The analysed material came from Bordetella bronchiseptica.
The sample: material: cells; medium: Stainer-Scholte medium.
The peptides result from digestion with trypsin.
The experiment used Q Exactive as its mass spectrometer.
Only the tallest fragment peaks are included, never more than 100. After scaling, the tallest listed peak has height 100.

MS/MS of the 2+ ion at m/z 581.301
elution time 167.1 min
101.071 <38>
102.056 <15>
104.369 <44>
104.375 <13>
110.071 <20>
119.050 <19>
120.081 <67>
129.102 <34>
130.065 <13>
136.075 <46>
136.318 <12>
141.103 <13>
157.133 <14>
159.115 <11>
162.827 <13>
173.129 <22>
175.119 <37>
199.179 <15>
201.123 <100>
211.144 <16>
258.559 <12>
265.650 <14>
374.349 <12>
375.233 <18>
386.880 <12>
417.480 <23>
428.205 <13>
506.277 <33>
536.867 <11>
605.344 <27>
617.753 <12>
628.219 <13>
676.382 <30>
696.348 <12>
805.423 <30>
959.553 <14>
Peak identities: y1 +R 175.119, y3 +SI 375.233, y4 +M 506.277, y5 +V 605.344, y6 +A 676.382, y7 +E 805.423, a2 201.123, immonium Q 101.071, immonium E 102.056
Possible identities:
#1 DLQEAVMSIR (prob. 99%)
Chemical formula: C48H84N14O17S | Calculated monoisotopic mass: 1160.5860 Da | Matched intensity: 39% | Bonds covered: 6 of 9 | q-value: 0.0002 | Protein: Chemotaxis protein CheA (cheA, A0ABR4REV2) | Residues: 345-354 | Taxon: Bordetella bronchiseptica | Precursor neutral mass: 1160.587 Da